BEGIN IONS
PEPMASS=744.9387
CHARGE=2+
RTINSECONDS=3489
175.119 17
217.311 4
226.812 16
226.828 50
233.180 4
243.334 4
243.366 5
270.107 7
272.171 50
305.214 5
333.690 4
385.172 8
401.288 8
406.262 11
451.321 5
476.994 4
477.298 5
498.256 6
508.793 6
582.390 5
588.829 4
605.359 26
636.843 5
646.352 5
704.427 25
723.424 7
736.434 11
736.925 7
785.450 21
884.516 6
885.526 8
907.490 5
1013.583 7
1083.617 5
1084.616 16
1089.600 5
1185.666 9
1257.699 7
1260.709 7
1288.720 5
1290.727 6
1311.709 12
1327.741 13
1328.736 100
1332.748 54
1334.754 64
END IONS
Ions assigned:
ion	m/z
y1	175.119
cleaved tag	305.214
int PSAE	385.172
y3	401.288
b1	406.262
b2	477.298
int PSAEL	498.256
b3	605.359
b4	704.427
y7	785.450
y8	884.516
y10	1083.617
First choice: [TMTpro]-TAQVPSAELIR
Estimated probability: 0.99
Backbone bonds with an ion: 6 of 10 | Organism: Bdellovibrio bacteriovorus | Order taken from the database: P5-E8

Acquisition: Organism of origin: Bdellovibrio bacteriovorus HD100. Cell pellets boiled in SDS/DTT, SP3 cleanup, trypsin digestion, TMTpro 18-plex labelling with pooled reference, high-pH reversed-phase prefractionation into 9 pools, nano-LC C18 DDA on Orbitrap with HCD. Digestion: trypsin. The instrument was Orbitrap Fusion Lumos.